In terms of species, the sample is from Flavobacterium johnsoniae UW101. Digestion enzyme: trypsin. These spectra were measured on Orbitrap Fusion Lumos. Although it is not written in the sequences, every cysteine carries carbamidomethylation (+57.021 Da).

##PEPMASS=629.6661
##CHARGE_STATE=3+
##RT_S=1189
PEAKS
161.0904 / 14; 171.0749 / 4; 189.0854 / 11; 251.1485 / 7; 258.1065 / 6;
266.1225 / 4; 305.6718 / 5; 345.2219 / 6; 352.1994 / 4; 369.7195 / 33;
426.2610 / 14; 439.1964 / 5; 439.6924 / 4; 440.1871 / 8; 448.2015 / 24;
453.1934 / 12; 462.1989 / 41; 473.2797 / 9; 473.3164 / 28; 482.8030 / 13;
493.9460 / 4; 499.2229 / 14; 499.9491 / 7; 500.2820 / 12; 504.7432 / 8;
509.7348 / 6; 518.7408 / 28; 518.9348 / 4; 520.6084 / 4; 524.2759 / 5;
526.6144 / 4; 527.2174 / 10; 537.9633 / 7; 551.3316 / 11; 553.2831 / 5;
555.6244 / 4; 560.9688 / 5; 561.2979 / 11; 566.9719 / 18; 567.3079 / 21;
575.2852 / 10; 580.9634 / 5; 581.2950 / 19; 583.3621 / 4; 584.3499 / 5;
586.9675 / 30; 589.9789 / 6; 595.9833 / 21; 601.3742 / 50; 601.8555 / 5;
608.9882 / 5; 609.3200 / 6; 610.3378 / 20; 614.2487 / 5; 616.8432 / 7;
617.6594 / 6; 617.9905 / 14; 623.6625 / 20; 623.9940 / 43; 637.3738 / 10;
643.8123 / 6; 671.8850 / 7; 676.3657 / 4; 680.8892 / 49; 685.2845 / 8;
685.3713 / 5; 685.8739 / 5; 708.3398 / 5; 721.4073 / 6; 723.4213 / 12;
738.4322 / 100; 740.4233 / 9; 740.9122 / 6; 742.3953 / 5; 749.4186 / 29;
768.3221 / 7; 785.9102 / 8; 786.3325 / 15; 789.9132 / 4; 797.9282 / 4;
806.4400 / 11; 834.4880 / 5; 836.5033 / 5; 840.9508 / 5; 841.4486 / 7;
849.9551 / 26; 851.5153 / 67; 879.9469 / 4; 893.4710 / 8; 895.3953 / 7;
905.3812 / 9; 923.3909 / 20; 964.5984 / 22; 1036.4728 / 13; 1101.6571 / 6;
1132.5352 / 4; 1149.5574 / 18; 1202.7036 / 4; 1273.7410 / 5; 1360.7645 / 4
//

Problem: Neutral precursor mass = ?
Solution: 1885.976 Da. Working: subtract the proton mass 1.00728 from the m/z, then multiply by 3.

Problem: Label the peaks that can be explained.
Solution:
- 161.0904: a_2
- 171.0749: b_2-H2O
- 189.0854: b_2
- 251.1485: internal HL
- 258.1065: b_3-H2O
- 266.1225: internal HQ
- 369.7195: y_6++
- 426.2610: y_7++
- 453.1934: b_9-H2O++
- 462.1989: b_9++
- 473.3164: y_4
- 482.8030: y_8++
- 499.2229: a_5
- 509.7348: b_10-H2O++
- 518.7408: b_10++
- 527.2174: b_5
- 537.9633: y_14+++
- 551.3316: y_9++
- 566.9719: y_15+++
- 567.3079: y_15+++ iso1
- 575.2852: b_11++
- 584.3499: y_5-NH3
- 595.9833: y_16+++
- 601.3742: y_5
- 601.8555: y_10++
- 614.2487: b_6
- 623.6625: parent-H2O+++
- 623.9940: parent-NH3+++
- 637.3738: y_11++
- 643.8123: b_12++
- 671.8850: y_12-H2O++
- 680.8892: y_12++
- 685.2845: b_7
- 721.4073: y_6-NH3
- 738.4322: y_6
- 740.9122: y_13-NH3++
- 749.4186: y_13++
- 768.3221: b_8-H2O
- 786.3325: b_8
- 797.9282: y_14-NH3++
- 806.4400: y_14++
- 834.4880: y_7-NH3
- 840.9508: y_15-H2O++
- 841.4486: y_15-NH3++
- 849.9551: y_15++
- 851.5153: y_7
- 893.4710: y_16++
- 895.3953: a_9
- 905.3812: b_9-H2O
- 923.3909: b_9
- 964.5984: y_8
- 1036.4728: b_10
- 1101.6571: y_9
- 1132.5352: b_11-NH3
- 1149.5574: b_11
- 1202.7036: y_10
- 1273.7410: y_11
- 1360.7645: y_12

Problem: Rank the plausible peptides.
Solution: TSSNHSATHLLHQGLRK
Confidence: 99%